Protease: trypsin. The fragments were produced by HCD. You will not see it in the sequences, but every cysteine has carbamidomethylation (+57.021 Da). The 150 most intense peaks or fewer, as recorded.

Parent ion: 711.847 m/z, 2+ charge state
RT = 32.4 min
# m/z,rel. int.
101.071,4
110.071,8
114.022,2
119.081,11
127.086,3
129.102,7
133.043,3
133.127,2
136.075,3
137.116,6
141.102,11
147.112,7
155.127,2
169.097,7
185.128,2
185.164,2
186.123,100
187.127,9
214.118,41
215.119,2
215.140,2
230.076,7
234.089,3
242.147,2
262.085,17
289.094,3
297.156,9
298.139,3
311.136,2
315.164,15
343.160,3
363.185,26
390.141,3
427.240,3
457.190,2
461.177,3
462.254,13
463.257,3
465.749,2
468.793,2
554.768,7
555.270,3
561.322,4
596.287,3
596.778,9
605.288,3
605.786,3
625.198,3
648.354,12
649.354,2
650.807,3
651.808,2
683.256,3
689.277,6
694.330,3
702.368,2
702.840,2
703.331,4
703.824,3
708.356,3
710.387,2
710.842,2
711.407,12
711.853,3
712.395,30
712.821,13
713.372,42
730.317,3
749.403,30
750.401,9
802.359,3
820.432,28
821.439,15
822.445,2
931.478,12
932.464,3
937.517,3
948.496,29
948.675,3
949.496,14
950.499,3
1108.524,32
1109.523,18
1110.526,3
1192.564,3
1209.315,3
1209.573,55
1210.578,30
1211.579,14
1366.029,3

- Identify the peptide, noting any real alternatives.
  NVTCQATSVVSEK
Chance of being right: 0.99

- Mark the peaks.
  147.112 (y1), 363.185 (y3), 462.254 (y4), 561.322 (y5), 648.354 (y6), 749.403 (y7), 820.432 (y8), 948.496 (y9), 1108.524 (y10), 554.768 (y10++), 1209.573 (y11), 605.288 (y11++), 214.118 (b2), 315.164 (b3), 129.102 (y1-H2O), 931.478 (y9-NH3), 465.749 (y9-H2O++), 596.287 (y11-H2O++), 596.778 (y11-NH3++), 297.156 (b3-H2O), 298.139 (b3-NH3), 457.190 (b4-H2O), 186.123 (a2), 702.840 (precursor-H2O++), 703.331 (precursor-NH3++), 234.089 (internal-TC-CO), 262.085 (internal-TC), 289.094 (internal-CQ), 390.141 (internal-TCQ), 461.177 (internal-TCQA), 101.071 (immonium Q), 133.043 (immonium C(cam)), 187.127 (a2 M+1), 215.119 (b2 M+1), 463.257 (y4 M+1), 555.270 (y10++ M+1), 605.786 (y11++ M+1), 649.354 (y6 M+1), 750.401 (y7 M+1), 821.439 (y8 M+1), 822.445 (y8 M+2), 949.496 (y9 M+1), 950.499 (y9 M+2), 1109.523 (y10 M+1), 1110.526 (y10 M+2), 1210.578 (y11 M+1), 1211.579 (y11 M+2)

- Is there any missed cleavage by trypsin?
  Missed sites: 0.

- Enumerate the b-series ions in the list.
  b2 and b3.